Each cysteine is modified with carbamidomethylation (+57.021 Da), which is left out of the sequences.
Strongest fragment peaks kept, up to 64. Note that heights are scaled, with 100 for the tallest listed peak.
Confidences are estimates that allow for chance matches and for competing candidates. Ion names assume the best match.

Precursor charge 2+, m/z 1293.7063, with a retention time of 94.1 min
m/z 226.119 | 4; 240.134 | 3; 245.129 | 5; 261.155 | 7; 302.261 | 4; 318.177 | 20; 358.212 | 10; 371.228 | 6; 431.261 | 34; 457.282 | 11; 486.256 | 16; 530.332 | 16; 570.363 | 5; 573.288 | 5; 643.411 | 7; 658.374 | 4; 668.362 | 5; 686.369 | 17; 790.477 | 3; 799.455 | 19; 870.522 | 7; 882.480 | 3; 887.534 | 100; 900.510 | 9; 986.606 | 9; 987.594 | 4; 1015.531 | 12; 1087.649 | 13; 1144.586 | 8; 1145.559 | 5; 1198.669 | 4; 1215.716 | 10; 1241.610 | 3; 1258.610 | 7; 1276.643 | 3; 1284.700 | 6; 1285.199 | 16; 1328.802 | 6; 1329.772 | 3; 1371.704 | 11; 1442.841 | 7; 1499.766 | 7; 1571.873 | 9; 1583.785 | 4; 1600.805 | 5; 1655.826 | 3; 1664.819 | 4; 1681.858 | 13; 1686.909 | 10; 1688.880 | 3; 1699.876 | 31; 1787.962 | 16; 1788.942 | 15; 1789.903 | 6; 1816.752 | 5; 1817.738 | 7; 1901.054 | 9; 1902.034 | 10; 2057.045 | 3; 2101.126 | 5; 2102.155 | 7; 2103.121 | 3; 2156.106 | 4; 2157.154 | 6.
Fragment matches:
* 261.155 = y2 +NK
* 318.177 = y3 +G
* 431.261 = y4 +L
* 530.332 = y5 +V
* 643.411 = y6 +L
* 790.477 = y7 +F
* 887.534 = y8 +P
* 986.606 = y9 +V
* 1087.649 = y10 +T
* 1215.716 = y11 +Q
* 1328.802 = y12 +L
* 1442.841 = y13 +N
* 1571.873 = y14 +E
* 1686.909 = y15 +D
* 1787.962 = y16 +T
* 1901.054 = y17 +L
* 2101.126 = y19 +SL
* 371.228 = b3 +KEL
* 486.256 = b4 +D
* 573.288 = b5 +S
* 686.369 = b6 +L
* 799.455 = b7 +L
* 900.510 = b8 +T
* 1015.531 = b9 +D
* 1144.586 = b10 +E
* 1258.610 = b11 +N
* 1371.704 = b12 +L
* 1499.766 = b13 +Q
* 1600.805 = b14 +T
* 1699.876 = b15 +V
* 2057.045 = b18 +PFL
* 2156.106 = b19 +V
* 870.522 = y8-NH3
* 1198.669 = y11-NH3
* 240.134 = b2-H2O
* 668.362 = b6-H2O
* 882.480 = b8-H2O
* 1241.610 = b11-NH3
* 1583.785 = b14-NH3
* 1681.858 = b15-H2O
* 658.374 = a6
* 1284.700 = prec-H2O^2
* 1285.199 = prec-NH3^2
* 245.129 = internal PF
* 358.212 = internal PFL
* 457.282 = internal VPFL
* 570.363 = internal PFLVL
Best candidate: KELDSLLTDENLQTVPFLVLGNK [confident]
Precursor mass error: +1.1 ppm; Explained intensity: 85%; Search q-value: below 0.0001; Protein: Sar1A, Ras superfamily GTPase (Sar1A, D7FXN4); Residues: 108-130; Organism: Ectocarpus siliculosus; Measured neutral mass: 2585.398 Da; Order not shown by the fragments: K1-L3, N22-K23

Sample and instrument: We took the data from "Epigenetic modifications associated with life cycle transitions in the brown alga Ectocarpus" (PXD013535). Species sampled: Ectocarpus siliculosus. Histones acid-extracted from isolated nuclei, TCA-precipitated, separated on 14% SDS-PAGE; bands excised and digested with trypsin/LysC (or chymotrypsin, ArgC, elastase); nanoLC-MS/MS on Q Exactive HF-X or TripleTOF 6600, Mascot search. The sample: strain: Ec32; material: histones from isolated nuclei; extract: acid-extracted histones, SDS-PAGE gel band, protease digest. The peptides result from digestion with trypsin. Setup: Q Exactive HF-X, HCD.